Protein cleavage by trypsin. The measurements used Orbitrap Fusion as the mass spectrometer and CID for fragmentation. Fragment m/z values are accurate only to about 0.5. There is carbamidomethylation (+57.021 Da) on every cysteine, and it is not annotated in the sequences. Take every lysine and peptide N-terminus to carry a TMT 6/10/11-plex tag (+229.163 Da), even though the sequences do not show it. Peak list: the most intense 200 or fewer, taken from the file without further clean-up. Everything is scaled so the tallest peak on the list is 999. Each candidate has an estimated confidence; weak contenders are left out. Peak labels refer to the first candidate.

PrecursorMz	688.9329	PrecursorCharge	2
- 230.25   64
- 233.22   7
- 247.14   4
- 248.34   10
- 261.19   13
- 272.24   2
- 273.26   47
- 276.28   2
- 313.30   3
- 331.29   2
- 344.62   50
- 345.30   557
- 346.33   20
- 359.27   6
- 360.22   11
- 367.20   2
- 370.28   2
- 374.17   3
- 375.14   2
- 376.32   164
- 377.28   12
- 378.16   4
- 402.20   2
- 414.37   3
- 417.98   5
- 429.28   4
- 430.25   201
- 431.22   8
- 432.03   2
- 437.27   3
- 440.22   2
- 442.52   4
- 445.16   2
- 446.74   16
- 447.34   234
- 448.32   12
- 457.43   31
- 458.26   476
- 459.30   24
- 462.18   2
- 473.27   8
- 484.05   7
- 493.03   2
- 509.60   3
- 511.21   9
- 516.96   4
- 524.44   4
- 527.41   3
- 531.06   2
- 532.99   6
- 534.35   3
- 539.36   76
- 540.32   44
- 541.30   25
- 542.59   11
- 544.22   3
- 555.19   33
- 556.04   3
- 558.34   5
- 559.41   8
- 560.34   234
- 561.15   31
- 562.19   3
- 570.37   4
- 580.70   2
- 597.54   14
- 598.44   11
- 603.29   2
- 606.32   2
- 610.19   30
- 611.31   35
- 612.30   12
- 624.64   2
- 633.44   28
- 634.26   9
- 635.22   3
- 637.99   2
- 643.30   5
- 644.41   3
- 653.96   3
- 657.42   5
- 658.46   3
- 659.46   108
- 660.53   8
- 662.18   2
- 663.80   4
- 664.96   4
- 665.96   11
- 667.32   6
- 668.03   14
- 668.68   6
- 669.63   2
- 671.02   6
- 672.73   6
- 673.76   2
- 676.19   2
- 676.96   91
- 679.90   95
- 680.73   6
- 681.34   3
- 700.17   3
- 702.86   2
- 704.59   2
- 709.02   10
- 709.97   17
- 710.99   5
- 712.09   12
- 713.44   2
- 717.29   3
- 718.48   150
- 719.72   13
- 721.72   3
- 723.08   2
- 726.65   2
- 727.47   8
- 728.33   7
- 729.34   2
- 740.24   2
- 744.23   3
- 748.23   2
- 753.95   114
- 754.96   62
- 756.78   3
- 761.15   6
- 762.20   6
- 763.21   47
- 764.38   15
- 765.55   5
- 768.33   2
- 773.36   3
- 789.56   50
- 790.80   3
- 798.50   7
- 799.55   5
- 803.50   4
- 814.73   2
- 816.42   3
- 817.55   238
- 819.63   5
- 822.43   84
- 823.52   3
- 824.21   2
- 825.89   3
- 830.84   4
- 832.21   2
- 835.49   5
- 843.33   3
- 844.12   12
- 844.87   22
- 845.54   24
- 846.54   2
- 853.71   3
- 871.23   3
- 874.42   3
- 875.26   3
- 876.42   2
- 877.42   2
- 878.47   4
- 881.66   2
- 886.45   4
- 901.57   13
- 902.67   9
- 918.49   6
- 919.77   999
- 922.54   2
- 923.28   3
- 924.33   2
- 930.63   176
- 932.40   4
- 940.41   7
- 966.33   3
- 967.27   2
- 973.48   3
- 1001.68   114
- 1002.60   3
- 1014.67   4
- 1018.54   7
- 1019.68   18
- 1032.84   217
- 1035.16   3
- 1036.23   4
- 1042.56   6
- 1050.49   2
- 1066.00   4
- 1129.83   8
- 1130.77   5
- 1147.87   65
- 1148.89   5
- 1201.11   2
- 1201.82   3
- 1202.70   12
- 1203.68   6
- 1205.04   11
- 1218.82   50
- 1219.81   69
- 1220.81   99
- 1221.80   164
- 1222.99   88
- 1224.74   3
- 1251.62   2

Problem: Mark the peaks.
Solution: 376.32 -> y1 +K, 447.34 -> y2 +A, 560.34 -> y3 +I, 659.46 -> y4 +V, 822.43 -> y5 +Y, 919.77 -> y6 +P, 1032.84 -> y7 +L, 345.30 -> b1 +D, 458.26 -> b2 +L, 718.48 -> b4 +PY, 817.55 -> b5 +V, 930.63 -> b6 +I, 1001.68 -> b7 +A, 789.56 -> a5, 430.25 -> a2 or y2-NH3, 679.90 -> parent-H2O^2+, 377.28 -> y1 iso1, 448.32 -> y2 iso1, 459.30 -> b2 iso1, 561.15 -> y3 iso1, 660.53 -> y4 iso1, 823.52 -> y5 iso1, 1002.60 -> b7 iso1

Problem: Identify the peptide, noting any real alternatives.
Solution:
#1 DLPYVIAK | almost certain, 99%

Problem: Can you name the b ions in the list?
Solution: b1, b2, b4, b5, b6 and b7.

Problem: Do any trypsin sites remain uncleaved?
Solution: Missed sites: 0.